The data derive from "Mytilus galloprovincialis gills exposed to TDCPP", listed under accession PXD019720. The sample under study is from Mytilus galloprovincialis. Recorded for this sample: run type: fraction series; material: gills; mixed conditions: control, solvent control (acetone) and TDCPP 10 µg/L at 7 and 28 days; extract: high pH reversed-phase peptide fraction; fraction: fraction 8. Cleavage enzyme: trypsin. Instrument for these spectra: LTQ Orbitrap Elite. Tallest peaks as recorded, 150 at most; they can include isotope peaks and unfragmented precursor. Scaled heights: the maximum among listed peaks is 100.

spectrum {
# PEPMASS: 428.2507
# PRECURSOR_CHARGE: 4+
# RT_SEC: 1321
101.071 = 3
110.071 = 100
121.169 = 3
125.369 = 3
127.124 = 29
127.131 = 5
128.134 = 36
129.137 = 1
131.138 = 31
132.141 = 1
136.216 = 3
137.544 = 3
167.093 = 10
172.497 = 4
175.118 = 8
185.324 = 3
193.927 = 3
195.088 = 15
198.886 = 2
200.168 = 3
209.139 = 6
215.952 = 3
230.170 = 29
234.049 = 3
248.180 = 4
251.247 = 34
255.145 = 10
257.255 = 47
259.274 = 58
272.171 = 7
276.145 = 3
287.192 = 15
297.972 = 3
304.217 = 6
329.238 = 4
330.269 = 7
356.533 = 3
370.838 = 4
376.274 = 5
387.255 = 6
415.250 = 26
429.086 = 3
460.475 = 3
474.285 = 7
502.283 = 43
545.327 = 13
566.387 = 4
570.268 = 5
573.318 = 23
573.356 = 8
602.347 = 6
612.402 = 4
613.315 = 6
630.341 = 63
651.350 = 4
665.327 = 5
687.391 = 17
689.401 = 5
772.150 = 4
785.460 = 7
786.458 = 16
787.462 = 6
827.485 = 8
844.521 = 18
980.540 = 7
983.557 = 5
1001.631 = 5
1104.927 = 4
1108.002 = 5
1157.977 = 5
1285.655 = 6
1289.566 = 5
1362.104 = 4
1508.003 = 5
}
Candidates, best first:
1. [TMT6plex]-GQSAGHVSQK[TMT6plex]PR (99%)
Calculated monoisotopic mass: 1708.9738 Da
Mass error: -0.1 ppm
Bonds covered: 8 of 11
Protein: Uncharacterized protein (MGAL_10B000766, A0A8B6EI79)
Measured neutral mass: 1708.974 Da
Order not fixed by the main ion series: H6-V7, S8-K10
Fragment matches: 101.07 [Imm-Q], 110.07 [Imm-H], 127.12 [reporter], 127.13 [reporter], 128.13 [reporter], 129.14 [reporter], 131.14 [reporter], 132.14 [reporter+i], 167.09 [int(GH-CO)], 175.12 [y(1)], 195.09 [int(GH)], 230.17 [cleaved tag], 255.15 [y(2)-NH3], 272.17 [y(2)], 287.19 [b(1)], 387.26 [a(2)], 415.25 [b(2)], 474.29 [a(3)], 502.28 [b(3)], 545.33 [a(4)], 573.32 [b(4)], 573.36 [int(SQK[TMT6plex])], 602.35 [a(5)], 612.40 [y(3)-NH3], 613.32 [b(5)-NH3], 630.34 [b(5)], 827.49 [y(5)-NH3], 844.52 [y(5)]